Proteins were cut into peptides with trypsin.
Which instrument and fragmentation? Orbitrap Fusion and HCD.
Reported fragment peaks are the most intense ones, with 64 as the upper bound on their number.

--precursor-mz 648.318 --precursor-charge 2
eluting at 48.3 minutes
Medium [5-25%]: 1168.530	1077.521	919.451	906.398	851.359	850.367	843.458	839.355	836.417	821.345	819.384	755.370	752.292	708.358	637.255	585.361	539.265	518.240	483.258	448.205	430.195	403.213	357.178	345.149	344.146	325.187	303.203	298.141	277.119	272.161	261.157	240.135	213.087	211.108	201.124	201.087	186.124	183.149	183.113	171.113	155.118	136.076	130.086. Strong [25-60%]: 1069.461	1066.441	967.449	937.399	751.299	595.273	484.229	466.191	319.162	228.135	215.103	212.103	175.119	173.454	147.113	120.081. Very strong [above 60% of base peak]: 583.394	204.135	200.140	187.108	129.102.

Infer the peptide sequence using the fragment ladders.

The 2+ precursor ion, m/z 648.318, has neutral mass 1294.621 Da.

y ions in order from the C-terminus, measured from water plus a proton (19.018):
y1 147.113: +128.095 = K
y2 204.135: +57.022 = G
y3 319.162: +115.027 = D
y4 448.205: +129.043 = E
y5 595.273: +147.068 = F
y6 708.358: +113.085 = L/I
y7 836.417: +128.059 = Q
End of the y ladder to MH+: 459.21 = a stretch of undetermined residues

b ions in order from the N-terminus, measured from a proton (1.007):
b1 171.113: +170.106 = L/I with the terminal +57.02
b2 228.135: +57.022 = G

Joining the ladders at b 228.135 and y 836.417: 232.08 = a gap, perhaps M + T

These singly charged ions give only part of the sequence: (+57.02)-LG<232.08>QLFEDGK. L stands for leucine or isoleucine, which have the same mass.

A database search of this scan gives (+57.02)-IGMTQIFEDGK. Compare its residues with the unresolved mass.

Gap 232.08 -> MT (232.088)
The peptide's calculated mass is 1294.623 Da.

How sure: 90%
Peak identities:
120.08,immonium F
129.10,y1-H2O
130.09,y1-NH3
147.11,y1
171.11,b1
186.12,y2-H2O
187.11,y2-NH3
200.14,a2
204.14,y2
228.14,b2
298.14,y5++
319.16,y3
430.20,y4-H2O
448.21,y4
595.27,y5
708.36,y6
819.38,y7-NH3
836.42,y7
919.45,y8-H2O